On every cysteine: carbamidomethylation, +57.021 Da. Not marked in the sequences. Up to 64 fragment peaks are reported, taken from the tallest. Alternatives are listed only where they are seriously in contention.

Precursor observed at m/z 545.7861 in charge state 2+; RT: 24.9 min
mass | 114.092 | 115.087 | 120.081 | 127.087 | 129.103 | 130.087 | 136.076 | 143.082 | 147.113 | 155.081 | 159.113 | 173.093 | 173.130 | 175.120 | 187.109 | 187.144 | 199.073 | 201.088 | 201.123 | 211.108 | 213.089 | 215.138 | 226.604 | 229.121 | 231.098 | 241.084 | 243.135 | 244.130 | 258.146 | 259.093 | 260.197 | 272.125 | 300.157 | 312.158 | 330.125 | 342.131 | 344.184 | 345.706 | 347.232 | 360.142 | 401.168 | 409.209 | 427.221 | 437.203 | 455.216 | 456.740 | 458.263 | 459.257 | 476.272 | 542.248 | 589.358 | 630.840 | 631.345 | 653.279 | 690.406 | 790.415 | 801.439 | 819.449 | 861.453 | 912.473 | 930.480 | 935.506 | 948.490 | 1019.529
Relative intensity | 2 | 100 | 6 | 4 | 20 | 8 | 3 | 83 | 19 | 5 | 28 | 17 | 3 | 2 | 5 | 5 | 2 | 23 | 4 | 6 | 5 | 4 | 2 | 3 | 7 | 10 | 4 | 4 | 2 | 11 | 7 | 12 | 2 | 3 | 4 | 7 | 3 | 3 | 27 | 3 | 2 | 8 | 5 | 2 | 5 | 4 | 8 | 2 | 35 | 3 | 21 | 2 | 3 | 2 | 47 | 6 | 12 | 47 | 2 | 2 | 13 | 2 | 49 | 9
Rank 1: AAEETIESLK
Probability: 99%
PTMs: none
Elemental formula: C46H79N11O19
Calculated mass: 1089.5554 Da
Cleavages seen: 9 of 9
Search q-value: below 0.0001
Measured neutral mass: 1089.558 Da
Residues whose order the peaks leave open: none
Identified fragments:
y1+: 147.113
y2+: 260.197
y3+: 347.232
y4+: 476.272
y5+: 589.358
y6+: 690.406
y6++: 345.706
y7+: 819.449
y8+: 948.490
y9+: 1019.529
b2+: 143.082
b3+: 272.125
b4+: 401.168
y1-H2O+: 129.103
y1-NH3+: 130.087
y4-H2O+: 458.263
y7-H2O+: 801.439
y8-H2O+: 930.480
a2+: 115.087
a3+: 244.130
internal-AE-CO: 173.093
internal-SL-CO: 173.130
internal-TI-CO: 187.144
internal-AE: 201.088
internal-SL: 201.123
internal-ET-H2O: 213.089
internal-TI: 215.138
internal-ET: 231.098
internal-EE-H2O: 241.084
internal-IE: 243.135
internal-EE: 259.093
internal-EET-H2O: 342.131
internal-ETI: 344.184
internal-EET: 360.142

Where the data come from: The sample originates from Arabidopsis thaliana. Recorded for this sample: strain: Col-0; genotype: wild type; treatment: 15N metabolic labelling. Digested with trypsin. Data were collected with HCD fragmentation on Orbitrap Exploris 240.